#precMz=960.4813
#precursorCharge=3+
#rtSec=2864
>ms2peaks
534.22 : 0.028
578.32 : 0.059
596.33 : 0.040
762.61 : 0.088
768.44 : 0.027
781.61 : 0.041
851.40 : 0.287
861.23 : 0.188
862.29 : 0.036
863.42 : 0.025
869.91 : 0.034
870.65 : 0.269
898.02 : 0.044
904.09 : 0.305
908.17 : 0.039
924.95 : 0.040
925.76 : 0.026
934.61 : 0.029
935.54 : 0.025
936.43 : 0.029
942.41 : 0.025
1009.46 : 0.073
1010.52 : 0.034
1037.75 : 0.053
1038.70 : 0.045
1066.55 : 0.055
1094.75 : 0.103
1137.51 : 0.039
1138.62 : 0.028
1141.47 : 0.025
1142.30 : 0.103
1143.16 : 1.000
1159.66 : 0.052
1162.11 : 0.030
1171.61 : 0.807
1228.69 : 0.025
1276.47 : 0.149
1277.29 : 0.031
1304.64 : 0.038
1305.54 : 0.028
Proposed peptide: GLTGPIGPP[Oxidation]GPAGAPGDKGEAGPSGPP[Oxidation]GPTGAR
Confidence: 30%
Peaks accounted for: 904.09 y31^3+, 851.40 y29^3+, 861.23 y19^2+, 1276.47 y29^2+, 1142.30 y26^2+, 1009.46 y11, 578.32 b7-H2O, 1066.55 y12, 1159.66 b14, 596.33 b7, 924.95 y21^2+, 1137.51 y13, 1304.64 y30^2+, 1010.52 y11 isotope, 1138.62 y13 isotope, 768.44 y8, 1228.69 a15, 942.41 b11-H2O

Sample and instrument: The sample analysed here came from Mus musculus. Recorded for this sample: strain: C57BL/6J; material: soleus muscle; treatment: hypergravity. Protein digestion was performed with trypsin. The measurements were made on LTQ Orbitrap Elite. Fragments were measured at unit resolution, so match them within 0.5 m/z.